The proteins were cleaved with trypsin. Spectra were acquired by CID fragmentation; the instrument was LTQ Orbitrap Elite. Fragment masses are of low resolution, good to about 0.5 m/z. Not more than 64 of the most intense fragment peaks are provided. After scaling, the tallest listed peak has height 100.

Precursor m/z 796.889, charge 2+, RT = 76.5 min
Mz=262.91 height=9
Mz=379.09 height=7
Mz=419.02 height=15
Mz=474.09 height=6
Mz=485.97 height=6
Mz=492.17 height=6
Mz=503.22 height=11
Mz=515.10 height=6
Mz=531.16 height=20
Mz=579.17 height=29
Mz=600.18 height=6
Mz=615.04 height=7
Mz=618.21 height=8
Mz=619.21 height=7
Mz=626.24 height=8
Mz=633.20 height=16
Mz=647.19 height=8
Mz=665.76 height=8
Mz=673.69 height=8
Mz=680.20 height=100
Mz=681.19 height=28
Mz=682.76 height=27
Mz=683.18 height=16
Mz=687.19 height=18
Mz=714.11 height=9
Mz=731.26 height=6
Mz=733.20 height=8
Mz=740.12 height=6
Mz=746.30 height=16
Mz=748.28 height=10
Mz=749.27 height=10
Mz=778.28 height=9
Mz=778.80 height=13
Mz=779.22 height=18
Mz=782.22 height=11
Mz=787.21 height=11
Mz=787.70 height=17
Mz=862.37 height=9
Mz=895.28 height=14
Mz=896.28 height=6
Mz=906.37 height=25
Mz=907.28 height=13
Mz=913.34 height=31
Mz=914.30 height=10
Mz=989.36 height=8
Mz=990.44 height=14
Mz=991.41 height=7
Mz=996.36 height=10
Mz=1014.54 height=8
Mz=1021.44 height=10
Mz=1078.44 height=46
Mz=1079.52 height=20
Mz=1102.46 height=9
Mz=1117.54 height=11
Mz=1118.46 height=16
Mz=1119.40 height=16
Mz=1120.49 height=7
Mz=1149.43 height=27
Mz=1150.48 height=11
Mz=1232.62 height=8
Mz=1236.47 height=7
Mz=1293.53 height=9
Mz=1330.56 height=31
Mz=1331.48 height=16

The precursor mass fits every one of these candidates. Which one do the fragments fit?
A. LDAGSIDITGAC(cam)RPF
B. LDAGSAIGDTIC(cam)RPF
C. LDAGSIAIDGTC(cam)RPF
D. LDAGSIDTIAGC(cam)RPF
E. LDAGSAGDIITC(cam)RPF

Pick E, LDAGSAGDIITC(cam)RPF. b and y ions matched to peaks: 14 for A, 16 for B, 16 for C, 14 for D and 21 for E.

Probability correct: 0.99
Peak labels:
* 680.20 = y5
* 1078.44 = y9
* 913.34 = b10
* 1330.56 = b13
* 579.17 = y4
* 681.19 = y5 iso1
* 682.76 = y13++
* 1149.43 = y10
* 906.37 = y7
* 1079.52 = y9 iso1
* 687.19 = b8
* 787.70 = parent-H2O++
* 1331.48 = b13 iso1
* 419.02 = y3
* 895.28 = b10-H2O
* 907.28 = y7 iso1
* 1150.48 = y10 iso1
* 782.22 = b9-H2O
* 996.36 = b11-H2O
* 1021.44 = y8
* 914.30 = b10 iso1
* 262.91 = y2
* 1293.53 = y12
* 647.19 = y12++
* 1014.54 = b11
* 665.76 = b13++
* 673.69 = y13-H2O++
* 1236.47 = y11
* 515.10 = b6
* 896.28 = b10-H2O iso1
* 740.12 = y14++
* 731.26 = y14-H2O++